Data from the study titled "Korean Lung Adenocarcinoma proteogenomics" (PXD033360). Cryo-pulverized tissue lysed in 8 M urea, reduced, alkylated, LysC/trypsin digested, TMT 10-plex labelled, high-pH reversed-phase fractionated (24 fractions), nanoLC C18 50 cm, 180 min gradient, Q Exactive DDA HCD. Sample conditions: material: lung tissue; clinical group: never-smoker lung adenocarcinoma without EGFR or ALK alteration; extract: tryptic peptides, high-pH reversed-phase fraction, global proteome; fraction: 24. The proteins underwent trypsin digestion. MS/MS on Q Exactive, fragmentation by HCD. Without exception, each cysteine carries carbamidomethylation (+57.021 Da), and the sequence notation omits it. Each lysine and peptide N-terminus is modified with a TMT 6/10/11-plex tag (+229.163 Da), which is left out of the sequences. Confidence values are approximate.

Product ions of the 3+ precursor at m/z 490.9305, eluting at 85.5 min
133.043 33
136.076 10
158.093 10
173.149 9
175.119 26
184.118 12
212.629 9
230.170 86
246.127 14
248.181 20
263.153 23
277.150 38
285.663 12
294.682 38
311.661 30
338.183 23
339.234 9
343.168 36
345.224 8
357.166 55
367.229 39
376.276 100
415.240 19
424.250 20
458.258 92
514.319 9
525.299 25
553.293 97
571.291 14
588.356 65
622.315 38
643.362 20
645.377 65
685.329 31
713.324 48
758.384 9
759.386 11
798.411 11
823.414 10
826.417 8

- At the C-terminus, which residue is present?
  K (lysine).

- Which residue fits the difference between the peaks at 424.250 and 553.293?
  A residue mass of 129.043, that of glutamate (E), matches the observed gap of 129.043.

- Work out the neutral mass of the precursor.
  The value is 1469.770 Da, the product of (m/z − 1.00728) and 3.

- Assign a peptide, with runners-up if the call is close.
  HGECIGPN(+0.98)K [confident, 98%]

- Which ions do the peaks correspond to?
  376.276 y1 | 588.356 y3 | 294.682 y3^2 | 645.377 y4 | 367.229 b1 | 184.118 b1^2 | 424.250 b2 | 212.629 b2^2 | 553.293 b3 | 277.150 b3^2 | 713.324 b4 | 357.166 b4^2 | 339.234 a1 | 525.299 a3 | 685.329 a4 | 133.043 Imm-C(cam) | 230.170 tag ion